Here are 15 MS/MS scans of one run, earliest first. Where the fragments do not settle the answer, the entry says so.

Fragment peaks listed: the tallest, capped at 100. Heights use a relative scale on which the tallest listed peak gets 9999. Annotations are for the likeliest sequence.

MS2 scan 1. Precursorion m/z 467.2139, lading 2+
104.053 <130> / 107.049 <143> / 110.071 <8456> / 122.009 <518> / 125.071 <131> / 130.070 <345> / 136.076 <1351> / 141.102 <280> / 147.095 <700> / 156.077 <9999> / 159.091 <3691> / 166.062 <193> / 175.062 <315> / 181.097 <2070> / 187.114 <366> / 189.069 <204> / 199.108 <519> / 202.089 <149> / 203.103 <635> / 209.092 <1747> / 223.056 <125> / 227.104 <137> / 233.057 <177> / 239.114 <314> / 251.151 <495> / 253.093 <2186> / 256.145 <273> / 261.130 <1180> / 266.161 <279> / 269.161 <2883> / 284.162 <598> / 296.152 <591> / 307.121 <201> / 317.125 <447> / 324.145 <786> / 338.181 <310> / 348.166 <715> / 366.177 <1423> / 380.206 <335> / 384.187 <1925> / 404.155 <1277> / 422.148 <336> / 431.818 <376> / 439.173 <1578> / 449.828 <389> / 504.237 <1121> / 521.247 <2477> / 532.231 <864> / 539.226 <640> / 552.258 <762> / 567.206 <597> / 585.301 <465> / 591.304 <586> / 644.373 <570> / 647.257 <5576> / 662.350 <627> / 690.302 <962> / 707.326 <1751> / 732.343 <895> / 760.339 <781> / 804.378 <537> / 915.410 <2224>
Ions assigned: y1 +H (156.077) | y2 +I (269.161) | y3 +D (384.187) | y4 +H (521.247) | y4 2+ (261.130) | y5 +W (707.326) | y6 +P (804.378) | b2 +EP (227.104) | y2-H2O (251.151) | y3-H2O (366.177) | b2-H2O (209.092) | b4-H2O (532.231) | b5-H2O (647.257) | b6-H2O (760.339) | a2 (199.108) | int(HD) (253.093) | int(WH-CO) (296.152) | int(WH) (324.145) | int(WHD) (439.173) | int(WHDI) (552.258) | immonium H (110.071) | immonium W (159.091)
Best match: EPWHDIH
Match confidence: highly likely, 90%
Alternatives: EPWHDLH [less likely, 5%]
I/L variants: identical fragment masses.
Modifications: none | Precursor mass error: -0.9 ppm | Bond coverage: 6 of 6 | Measured neutral mass: 932.413 Da

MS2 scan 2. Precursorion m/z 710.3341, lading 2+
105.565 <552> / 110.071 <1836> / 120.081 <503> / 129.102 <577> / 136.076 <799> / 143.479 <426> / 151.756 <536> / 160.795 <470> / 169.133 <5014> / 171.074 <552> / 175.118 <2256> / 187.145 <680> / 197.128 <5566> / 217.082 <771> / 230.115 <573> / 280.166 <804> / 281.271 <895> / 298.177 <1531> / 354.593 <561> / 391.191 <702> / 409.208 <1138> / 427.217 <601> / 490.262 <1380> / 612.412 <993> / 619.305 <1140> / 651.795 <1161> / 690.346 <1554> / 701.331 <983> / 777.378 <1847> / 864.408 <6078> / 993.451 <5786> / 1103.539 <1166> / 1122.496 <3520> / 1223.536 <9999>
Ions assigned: y1 +R (175.118) | y3 +TD (391.191) | y4 +V (490.262) | y5 +E (619.305) | y6 +A (690.346) | y7 +S (777.378) | y8 +S (864.408) | y9 +E (993.451) | y10 +E (1122.496) | y11 +T (1223.536) | b2 +(+26)-VA (197.128) | b3 +T (298.177) | b4 +E (427.217) | b3-H2O (280.166) | b4-H2O (409.208) | a2 (169.133) | parent-H2O 2+ (701.331) | int(ES) (217.082)
Best match: (+26)-VATEESSAEVTDR
Match confidence: more likely than not, 80%
Measured neutral mass: 1418.654 Da

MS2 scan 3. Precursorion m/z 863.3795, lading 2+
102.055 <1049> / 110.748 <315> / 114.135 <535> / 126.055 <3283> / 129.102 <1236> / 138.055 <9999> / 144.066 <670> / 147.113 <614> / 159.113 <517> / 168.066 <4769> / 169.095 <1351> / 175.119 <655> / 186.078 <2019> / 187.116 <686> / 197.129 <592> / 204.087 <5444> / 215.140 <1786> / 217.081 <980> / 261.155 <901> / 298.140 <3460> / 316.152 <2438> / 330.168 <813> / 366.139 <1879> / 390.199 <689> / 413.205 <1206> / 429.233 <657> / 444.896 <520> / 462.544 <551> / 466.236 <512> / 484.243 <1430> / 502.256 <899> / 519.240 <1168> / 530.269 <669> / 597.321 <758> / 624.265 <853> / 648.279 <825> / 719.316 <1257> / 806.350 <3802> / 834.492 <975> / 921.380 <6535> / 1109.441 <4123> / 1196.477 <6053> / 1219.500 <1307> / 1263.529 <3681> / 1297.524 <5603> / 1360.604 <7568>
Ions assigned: y1 +K (147.113) | y2 +N (261.155) | y3 +E (390.199) | y4 +E (519.240) | y5 +E (648.279) | y6 +A (719.316) | y7 +S (806.350) | y8 +N(deam) (921.380) | y10 +GM (1109.441) | y11 +S (1196.477) | y12 +T (1297.524) | b3 +VSE (316.152) | b4 +L (429.233) | y1-H2O (129.102) | b2-H2O (169.095) | b3-H2O (298.140) | a2 (159.113) | int(LT-H2O) (197.129) | int(LT) (215.140) | int(SE) (217.081) | int(SEL) (330.168) | immonium E (102.055)
Best match: VSELTSGMN(deam)SAEEENK
Match confidence: almost certain, 99%
Modifications: deamidation on N9 | Precursor mass error: +2.0 ppm | Bond coverage: 12 of 15 | Measured neutral mass: 1724.744 Da

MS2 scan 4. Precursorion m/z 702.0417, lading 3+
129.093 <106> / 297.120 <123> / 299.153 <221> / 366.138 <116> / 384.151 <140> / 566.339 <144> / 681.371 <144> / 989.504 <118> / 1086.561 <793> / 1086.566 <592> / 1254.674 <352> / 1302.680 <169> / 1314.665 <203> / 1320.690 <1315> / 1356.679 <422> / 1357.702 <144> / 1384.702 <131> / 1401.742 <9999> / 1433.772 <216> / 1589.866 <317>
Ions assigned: y5 (566.339) | y6 +N(deam) (681.371) | y12 (1320.690) | y13 +I (1433.772) | y15 +GV (1589.866) | y12-H2O (1302.680) | b3-H2O (297.120) | b4-H2O (384.151)
Best match: EGQSIGVIPEGIDKN(deam)GKPHK
Match confidence: highly likely, 90%
Modifications: deamidation on N15 | Precursor mass error: +3.4 ppm | Bond coverage: 5 of 19 | Measured neutral mass: 2103.103 Da

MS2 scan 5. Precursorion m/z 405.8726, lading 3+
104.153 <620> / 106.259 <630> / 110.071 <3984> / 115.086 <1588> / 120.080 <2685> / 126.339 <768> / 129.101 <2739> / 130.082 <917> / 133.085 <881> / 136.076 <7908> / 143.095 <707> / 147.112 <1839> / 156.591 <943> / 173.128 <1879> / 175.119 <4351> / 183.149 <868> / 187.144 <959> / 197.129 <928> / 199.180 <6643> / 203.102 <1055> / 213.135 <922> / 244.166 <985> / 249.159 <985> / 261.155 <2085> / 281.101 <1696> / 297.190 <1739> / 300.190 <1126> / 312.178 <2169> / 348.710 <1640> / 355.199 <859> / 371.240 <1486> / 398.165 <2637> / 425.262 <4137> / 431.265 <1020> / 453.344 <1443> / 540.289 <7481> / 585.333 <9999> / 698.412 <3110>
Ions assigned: y1 +R (175.119) | y2 +H (312.178) | y2 2+ (156.591) | y3 +L (425.262) | y3 2+ (213.135) | y4 +D (540.289) | b4 (398.165) | immonium H (110.071) | immonium Y (136.076)
Best match: PQGDYIDLHR as its M+2 isotope
Match confidence: almost certain, 98%
Modifications: none | Bond coverage: 5 of 9 | Measured neutral mass: 1214.596 Da (M+2 peak)

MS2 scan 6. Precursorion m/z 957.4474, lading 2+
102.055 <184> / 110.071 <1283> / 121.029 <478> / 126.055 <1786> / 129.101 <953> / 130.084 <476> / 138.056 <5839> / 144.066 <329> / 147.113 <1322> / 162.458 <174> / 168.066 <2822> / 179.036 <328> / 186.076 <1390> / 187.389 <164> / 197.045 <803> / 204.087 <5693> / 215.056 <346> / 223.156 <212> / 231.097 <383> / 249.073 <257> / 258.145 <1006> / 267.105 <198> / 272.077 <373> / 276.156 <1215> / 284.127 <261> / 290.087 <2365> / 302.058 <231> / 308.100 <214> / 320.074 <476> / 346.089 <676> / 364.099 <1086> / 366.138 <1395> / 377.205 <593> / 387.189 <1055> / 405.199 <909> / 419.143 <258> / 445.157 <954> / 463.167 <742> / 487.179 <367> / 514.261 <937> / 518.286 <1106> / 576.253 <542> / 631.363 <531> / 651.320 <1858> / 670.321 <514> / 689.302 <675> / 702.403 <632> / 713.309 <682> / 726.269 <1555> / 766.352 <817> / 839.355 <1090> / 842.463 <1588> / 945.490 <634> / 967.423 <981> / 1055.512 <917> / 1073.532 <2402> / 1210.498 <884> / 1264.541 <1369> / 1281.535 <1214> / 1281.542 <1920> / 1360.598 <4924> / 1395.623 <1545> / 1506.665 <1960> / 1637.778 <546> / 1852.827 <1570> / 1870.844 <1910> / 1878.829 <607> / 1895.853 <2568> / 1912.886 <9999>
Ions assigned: y1 +K (147.113) | y2 +E (276.156) | y3 +E (405.199) | y4 +L (518.286) | y5 +L (631.363) | y6 +A (702.403) | y8 +NE (945.490) | b2 +TE (231.097) | b6 (726.269) | b7 +I (839.355) | b10 +QNE (1210.498) | b11 +A (1281.535) | y1-H2O (129.101) | y2-H2O (258.145) | y3-H2O (387.189) | b12-NH3 2+ (689.302) | immonium E (102.055) | immonium H (110.071)
Best match: TENEDHIQNEALLEEK as its M+2 isotope
Match confidence: highly likely, 90%
Modifications: none | Bond coverage: 10 of 15 | Measured neutral mass: 1912.880 Da (M+2 peak)

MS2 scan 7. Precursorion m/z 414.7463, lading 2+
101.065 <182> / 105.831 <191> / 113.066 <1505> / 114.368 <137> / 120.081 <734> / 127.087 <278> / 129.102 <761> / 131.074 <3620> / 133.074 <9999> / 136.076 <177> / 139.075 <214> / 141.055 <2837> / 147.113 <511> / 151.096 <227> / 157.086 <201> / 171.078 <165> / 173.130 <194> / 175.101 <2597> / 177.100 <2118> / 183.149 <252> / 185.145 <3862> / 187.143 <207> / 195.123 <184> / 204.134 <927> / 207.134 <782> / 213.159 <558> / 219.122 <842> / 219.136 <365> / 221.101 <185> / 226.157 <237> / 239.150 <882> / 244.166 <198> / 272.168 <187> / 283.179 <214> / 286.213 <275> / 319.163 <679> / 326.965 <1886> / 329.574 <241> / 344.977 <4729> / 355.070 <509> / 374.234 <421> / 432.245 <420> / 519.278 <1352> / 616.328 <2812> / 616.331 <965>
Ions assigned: y1 +K (147.113) | y2 +G (204.134) | y3 +N(deam) (319.163) | y4 +L (432.245) | y5 +S (519.278) | y6 +P (616.331) | b2 +VL (213.159) | y1-H2O (129.102)
Best match: VLPSLN(deam)GK
Match confidence: highly likely, 90%
Modifications: deamidation on N6 | Precursor mass error: +3.3 ppm | Bond coverage: 6 of 7 | Measured neutral mass: 827.478 Da

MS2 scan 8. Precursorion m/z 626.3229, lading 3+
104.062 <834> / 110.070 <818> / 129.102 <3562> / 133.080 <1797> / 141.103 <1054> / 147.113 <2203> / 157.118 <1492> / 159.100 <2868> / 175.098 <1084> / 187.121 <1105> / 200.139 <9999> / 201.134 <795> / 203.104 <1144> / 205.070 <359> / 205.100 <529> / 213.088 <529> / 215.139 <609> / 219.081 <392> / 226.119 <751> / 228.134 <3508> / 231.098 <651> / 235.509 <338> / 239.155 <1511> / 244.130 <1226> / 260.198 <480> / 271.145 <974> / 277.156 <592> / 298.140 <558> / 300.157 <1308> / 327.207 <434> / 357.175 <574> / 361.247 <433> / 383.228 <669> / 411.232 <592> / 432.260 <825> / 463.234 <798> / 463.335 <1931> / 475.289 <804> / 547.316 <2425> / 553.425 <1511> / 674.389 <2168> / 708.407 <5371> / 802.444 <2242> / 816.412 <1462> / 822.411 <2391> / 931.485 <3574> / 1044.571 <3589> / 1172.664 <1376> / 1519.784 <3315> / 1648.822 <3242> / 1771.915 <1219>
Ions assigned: y1 +K (147.113) | y2 +I (260.198) | y3 +T (361.247) | y4 +N (475.289) | y6 +AQ (674.389) | y7 +Q (802.444) | y8 +E (931.485) | y9 +L (1044.571) | y10 +K (1172.664) | y13 +TMD (1519.784) | y14 +E (1648.822) | b2 +NL (228.134) | b3 +E (357.175) | y1-H2O (129.102) | y14-NH3 2+ (816.412) | a2 (200.139) | int(ET-CO) (203.104) | int(ET-H2O) (213.088) | int(TI) (215.139) | int(ET) (231.098) | int(DK) (244.130)
Best match: NLETMDKLEQAQNTIK as its M+1 isotope
Match confidence: almost certain, 99%
Modifications: none | Bond coverage: 11 of 15 | Measured neutral mass: 1875.947 Da (M+1 peak)

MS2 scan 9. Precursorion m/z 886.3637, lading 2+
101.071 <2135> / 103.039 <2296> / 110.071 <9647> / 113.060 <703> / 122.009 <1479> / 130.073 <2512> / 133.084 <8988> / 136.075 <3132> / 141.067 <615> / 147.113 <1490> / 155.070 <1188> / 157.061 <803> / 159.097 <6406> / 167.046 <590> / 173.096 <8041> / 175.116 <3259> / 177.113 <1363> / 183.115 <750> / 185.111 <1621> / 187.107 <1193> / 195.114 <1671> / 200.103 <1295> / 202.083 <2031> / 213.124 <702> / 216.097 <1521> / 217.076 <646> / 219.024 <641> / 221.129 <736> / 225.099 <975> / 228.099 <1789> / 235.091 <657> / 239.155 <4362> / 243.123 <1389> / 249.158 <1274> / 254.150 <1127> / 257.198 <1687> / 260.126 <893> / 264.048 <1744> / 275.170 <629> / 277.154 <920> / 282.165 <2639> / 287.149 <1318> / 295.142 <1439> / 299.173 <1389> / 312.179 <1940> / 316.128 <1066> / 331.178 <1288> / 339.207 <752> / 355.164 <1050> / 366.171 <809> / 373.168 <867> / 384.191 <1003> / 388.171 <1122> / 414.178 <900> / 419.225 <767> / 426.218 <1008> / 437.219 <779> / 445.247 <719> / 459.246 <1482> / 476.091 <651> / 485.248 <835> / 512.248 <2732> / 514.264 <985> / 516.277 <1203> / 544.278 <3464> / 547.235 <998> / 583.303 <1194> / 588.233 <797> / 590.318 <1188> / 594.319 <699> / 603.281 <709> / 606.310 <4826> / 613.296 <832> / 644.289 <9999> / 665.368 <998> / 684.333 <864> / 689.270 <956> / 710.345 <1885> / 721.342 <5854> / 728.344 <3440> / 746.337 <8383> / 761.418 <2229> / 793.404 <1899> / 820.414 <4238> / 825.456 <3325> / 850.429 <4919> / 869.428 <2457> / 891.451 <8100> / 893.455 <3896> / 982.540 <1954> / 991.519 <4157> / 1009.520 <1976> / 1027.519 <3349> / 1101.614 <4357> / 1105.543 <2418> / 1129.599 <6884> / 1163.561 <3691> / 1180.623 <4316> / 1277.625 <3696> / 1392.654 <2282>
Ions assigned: y1 +R (175.116) | y2 +H (312.179) | y3 +F (459.246) | y4 +F (606.310) | y5 +D (721.342) | y6 +V (820.414) | y7 +A (891.451) | y9 +DV (1105.543) | b2 +C(mmts)N (264.048) | y7-H2O 2+ (437.219) | y9-H2O 2+ (544.278) | b4-NH3 (476.091) | a1 (122.009) | int(DFFH) (547.235) | immonium H (110.071)
Best match: C(mmts)NNDNGDVAVDFFHR as its M+3 isotope
Match confidence: highly likely, 90%
Modifications: methylthio (MMTS) blocking on C1 | Bond coverage: 9 of 14 | Measured neutral mass: 1770.713 Da (M+3 peak)

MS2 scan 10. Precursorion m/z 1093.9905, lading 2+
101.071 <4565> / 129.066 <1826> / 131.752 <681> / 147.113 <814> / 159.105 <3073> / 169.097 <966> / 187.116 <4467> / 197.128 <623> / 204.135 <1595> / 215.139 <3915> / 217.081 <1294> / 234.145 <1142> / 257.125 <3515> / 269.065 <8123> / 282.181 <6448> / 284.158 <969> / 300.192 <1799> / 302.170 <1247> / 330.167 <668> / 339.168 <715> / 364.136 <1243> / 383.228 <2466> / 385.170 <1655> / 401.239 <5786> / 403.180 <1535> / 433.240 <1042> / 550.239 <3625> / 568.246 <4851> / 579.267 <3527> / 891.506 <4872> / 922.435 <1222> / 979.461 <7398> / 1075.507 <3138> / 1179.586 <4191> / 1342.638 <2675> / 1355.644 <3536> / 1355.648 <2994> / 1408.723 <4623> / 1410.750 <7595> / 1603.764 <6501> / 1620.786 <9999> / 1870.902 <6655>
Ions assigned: y1 +K (147.113) | y2 +S (234.145) | y5 +SEE (579.267) | y8 +TEL (922.435) | y9 +G (979.461) | y11 +SI (1179.586) | y12 +Y (1342.638) | b2 +GA (129.066) | b3 +Q (257.125) | y10-NH3 (1075.507) | a2 (101.071) | int(ELS) (330.167)
Best match: GAQIDDDEYSIGTELSEESK as its M+1 isotope
Match confidence: highly likely, 90%
Modifications: none | Bond coverage: 9 of 19 | Measured neutral mass: 2185.966 Da (M+1 peak)

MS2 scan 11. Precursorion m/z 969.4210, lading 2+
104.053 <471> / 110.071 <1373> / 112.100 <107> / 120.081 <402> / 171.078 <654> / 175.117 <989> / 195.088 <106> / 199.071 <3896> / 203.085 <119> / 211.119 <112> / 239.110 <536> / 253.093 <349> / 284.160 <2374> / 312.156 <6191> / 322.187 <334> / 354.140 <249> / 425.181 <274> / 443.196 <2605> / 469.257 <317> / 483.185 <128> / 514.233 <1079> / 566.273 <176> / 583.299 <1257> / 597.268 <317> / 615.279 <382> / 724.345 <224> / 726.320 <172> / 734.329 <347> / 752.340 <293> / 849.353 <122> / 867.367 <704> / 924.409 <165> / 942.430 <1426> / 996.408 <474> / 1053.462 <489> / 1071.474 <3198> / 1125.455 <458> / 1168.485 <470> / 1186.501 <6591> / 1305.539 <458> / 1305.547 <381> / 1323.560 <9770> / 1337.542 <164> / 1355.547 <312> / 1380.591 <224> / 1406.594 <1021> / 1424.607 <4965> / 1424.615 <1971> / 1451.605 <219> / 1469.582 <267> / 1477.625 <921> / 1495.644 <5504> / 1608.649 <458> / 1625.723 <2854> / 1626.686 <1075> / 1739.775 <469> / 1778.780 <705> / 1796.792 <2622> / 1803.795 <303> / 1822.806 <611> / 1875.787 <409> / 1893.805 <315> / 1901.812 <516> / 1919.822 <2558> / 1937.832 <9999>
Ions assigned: y1 +R (175.117) | y2 +F (322.187) | y3 +F (469.257) | y4 +N (583.299) | y7 +ETE (942.430) | y8 +E (1071.474) | y9 +D (1186.501) | y10 +H (1323.560) | y11 +T (1424.607) | y12 +A (1495.644) | y13 +M (1626.686) | y14 +L (1739.775) | y15 +G (1796.792) | b2 +(+26)-DG (199.071) | b3 +L (312.156) | b4 +M (443.196) | b5 +A (514.233) | b6 +T (615.279) | b7 +H (752.340) | b8 +D (867.367) | b9 +E (996.408) | b10 +E (1125.455) | b12 +TE (1355.547) | b13 +N (1469.582) | y4-NH3 (566.273) | y8-H2O (1053.462) | y9-H2O (1168.485) | y10-H2O (1305.547) | y11-H2O (1406.594) | y12-H2O (1477.625) | y15-H2O (1778.780) | b4-H2O (425.181) | b6-H2O (597.268) | b7-H2O (734.329) | b8-H2O (849.353) | b12-H2O (1337.542) | a2 (171.078) | a3 (284.160) | a7 (724.345) | parent (1937.832) | int(MA) (203.085) | int(HD) (253.093) | int(THD) (354.140) | int(THDE) (483.185) | immonium M (104.053) | immonium H (110.071) | immonium F (120.081)
Best match: (+26)-DGLMATHDEETENFFR
Match confidence: highly likely, 85%
Modifications: an acetaldehyde adduct on the N-terminus | Precursor mass error: +0.7 ppm | Bond coverage: 14 of 15 | Measured neutral mass: 1936.827 Da

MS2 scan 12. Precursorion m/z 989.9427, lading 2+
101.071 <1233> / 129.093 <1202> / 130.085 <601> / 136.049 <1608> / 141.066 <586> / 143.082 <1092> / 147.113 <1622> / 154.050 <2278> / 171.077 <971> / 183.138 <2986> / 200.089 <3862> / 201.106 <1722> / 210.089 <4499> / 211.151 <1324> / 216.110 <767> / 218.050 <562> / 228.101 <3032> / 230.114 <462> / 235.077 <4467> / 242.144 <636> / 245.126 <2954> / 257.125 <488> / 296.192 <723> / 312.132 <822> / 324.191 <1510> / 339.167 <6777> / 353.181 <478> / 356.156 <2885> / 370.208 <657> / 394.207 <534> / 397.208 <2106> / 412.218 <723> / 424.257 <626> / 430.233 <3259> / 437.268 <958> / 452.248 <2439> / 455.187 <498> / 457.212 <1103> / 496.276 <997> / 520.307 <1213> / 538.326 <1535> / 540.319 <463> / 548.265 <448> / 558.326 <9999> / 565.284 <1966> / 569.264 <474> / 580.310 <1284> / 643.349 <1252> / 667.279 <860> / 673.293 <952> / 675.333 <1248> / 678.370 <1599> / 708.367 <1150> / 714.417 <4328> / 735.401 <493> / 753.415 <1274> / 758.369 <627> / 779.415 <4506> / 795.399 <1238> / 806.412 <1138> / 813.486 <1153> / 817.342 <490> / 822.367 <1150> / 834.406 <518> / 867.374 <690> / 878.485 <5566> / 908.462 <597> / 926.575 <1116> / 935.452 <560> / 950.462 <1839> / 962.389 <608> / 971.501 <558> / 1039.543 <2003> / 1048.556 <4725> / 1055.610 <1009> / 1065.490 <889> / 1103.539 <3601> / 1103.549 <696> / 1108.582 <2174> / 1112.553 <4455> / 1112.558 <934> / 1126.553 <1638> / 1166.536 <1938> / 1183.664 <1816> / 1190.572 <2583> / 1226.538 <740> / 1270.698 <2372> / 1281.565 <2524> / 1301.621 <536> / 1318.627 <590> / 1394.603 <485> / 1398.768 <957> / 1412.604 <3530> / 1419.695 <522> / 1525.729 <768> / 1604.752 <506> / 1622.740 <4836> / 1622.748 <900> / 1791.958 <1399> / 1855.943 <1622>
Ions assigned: none
Best match: none found
Measured neutral mass: 1977.871 Da

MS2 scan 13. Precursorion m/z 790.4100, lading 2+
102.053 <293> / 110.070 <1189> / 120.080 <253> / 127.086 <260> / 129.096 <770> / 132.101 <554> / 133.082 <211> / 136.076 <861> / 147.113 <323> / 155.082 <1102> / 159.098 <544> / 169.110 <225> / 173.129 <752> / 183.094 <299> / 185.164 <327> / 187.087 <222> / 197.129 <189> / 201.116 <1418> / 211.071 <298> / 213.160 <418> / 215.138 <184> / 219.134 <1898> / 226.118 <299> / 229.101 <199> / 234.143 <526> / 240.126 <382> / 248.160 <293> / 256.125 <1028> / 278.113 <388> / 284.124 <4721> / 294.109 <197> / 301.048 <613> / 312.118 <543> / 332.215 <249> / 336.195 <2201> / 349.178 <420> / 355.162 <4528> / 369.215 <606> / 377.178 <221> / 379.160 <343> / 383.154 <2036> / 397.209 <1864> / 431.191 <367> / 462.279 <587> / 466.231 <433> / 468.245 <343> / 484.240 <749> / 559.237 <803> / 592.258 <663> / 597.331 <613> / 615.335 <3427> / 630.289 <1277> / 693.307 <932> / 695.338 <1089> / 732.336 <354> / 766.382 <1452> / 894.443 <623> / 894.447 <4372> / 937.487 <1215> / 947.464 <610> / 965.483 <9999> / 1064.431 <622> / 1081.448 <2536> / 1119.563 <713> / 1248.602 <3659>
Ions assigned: y1 +L (132.101) | y2 +S (219.134) | y3 +L (332.215) | y6 +PGE (615.335) | b6 (695.338) | b7 +A (766.382) | b8 +Q (894.447) | b9 +A (965.483) | b11 +PG (1119.563) | b12 +E (1248.602) | y6-H2O (597.331) | b9-H2O (947.464) | a9 (937.487) | int(PG-CO) (127.086) | int(PG) (155.082) | int(APG) (226.118) | int(PGE) (284.124) | int(APGE) (355.162) | int(PGEL) (397.209) | int(PFDA) (431.191) | int(PGELS) (484.240) | int(PFDAQA) (630.289) | immonium H (110.070) | immonium F (120.080)
Best match: VVHPFDAQAPGELSL
Match confidence: almost certain, 99%
Modifications: none | Precursor mass error: +0.8 ppm | Bond coverage: 8 of 14 | Measured neutral mass: 1578.805 Da

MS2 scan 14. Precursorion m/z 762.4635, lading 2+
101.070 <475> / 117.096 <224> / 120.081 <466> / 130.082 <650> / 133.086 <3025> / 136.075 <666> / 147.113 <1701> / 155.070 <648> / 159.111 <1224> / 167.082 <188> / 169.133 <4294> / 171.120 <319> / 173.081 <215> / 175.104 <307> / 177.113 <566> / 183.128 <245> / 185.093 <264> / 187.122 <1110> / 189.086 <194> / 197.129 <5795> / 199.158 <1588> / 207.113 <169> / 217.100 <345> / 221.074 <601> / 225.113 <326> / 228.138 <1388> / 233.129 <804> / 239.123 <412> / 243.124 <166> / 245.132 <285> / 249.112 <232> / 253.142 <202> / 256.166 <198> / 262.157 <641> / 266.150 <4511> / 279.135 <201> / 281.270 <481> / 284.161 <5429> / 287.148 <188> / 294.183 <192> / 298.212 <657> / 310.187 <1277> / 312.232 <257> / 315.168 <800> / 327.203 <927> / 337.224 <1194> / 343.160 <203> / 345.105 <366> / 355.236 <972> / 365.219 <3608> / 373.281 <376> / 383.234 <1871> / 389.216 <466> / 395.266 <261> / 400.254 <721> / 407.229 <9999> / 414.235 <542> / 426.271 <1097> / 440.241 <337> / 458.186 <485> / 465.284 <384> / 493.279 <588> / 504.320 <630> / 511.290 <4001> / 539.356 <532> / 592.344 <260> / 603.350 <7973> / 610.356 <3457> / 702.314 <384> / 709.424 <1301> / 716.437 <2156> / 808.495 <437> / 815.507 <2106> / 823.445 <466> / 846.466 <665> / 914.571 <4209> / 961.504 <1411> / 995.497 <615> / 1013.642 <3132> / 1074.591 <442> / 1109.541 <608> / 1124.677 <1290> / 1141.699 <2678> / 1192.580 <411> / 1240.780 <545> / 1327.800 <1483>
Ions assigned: y1 +K (147.113) | y3 +PY (407.229) | y5 +PV (603.350) | y6 +I (716.437) | y7 +V (815.507) | y8 +V (914.571) | y9 +V (1013.642) | y10 +Q (1141.699) | y12 +SV (1327.800) | b2 +(+26)-VA (197.129) | b3 +S (284.161) | b5 +VQ (511.290) | b6 +V (610.356) | b7 +V (709.424) | b8 +V (808.495) | y3-H2O (389.216) | y10-NH3 (1124.677) | b3-H2O (266.150) | b4-H2O (365.219) | b5-H2O (493.279) | b6-H2O (592.344) | a2 (169.133) | a3 (256.166) | int(PVP) (294.183) | int(VVV) (298.212) | int(SVQ) (315.168) | int(VQV) (327.203) | int(SVQV) (414.235) | int(VQVV) (426.271) | immonium Q (101.070) | immonium Y (136.075)
Best match: (+26)-VASVQVVVIPVPYK
Match confidence: highly likely, 90%
Modifications: an acetaldehyde adduct on the N-terminus | Precursor mass error: +0.1 ppm | Bond coverage: 10 of 13 | Measured neutral mass: 1522.912 Da

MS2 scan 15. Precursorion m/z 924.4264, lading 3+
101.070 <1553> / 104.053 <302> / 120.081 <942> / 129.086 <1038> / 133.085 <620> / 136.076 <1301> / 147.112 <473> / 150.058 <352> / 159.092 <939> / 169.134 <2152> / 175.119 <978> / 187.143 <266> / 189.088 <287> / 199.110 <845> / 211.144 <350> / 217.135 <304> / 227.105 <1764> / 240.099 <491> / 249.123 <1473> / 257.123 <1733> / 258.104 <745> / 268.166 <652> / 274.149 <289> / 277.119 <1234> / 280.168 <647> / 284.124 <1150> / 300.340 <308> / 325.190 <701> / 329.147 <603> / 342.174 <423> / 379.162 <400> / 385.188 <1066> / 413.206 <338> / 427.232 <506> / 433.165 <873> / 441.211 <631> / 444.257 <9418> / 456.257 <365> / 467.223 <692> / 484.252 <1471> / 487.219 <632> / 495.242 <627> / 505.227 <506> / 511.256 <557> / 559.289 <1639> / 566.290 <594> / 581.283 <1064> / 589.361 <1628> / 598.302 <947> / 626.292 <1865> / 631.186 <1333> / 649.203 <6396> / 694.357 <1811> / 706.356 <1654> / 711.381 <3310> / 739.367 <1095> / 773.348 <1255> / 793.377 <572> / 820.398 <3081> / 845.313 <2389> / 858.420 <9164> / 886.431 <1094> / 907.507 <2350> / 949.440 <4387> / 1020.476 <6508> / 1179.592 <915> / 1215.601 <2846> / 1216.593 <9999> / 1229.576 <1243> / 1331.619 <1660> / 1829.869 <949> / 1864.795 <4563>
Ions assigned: y1 +R (175.119) | y4 +PTA (444.257) | y5 +D (559.289) | y6 +F (706.356) | y7 +N (820.398) | y8 +E (949.440) | y9 +A (1020.476) | y11 +PV (1216.593) | y12 +D (1331.619) | y17 (1864.795) | b3 +GAQ (257.123) | b4 +Q (385.188) | b5 +V (484.252) | b6 +N (598.302) | b7 +L (711.381) | b9 +PV (907.507) | y4-NH3 (427.232) | b3-NH3 (240.099) | b5-NH3 (467.223) | b7-NH3 (694.357) | a2 (101.070) | a5 (456.257) | int(PT) (199.110) | int(LP) (211.144) | int(PE) (227.105) | int(PVA) (268.166) | int(PEG) (284.124) | int(NLP) (325.190) | int(TDPV) (413.206) | int(PVAEN) (511.256) | immonium F (120.081)
Best match: GAQQVNLPVPEGC(mmts)TDPVAENFDPTAR
Match confidence: almost certain, 99%
Modifications: methylthio (MMTS) blocking on C13 | Precursor mass error: -4.2 ppm | Bond coverage: 15 of 25 | Measured neutral mass: 2770.257 Da

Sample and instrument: Sample source (organism): Arabidopsis thaliana. Sample details: extract: anti-GFP immunoprecipitation. Digestion protease: trypsin. Measured on Orbitrap Exploris 480.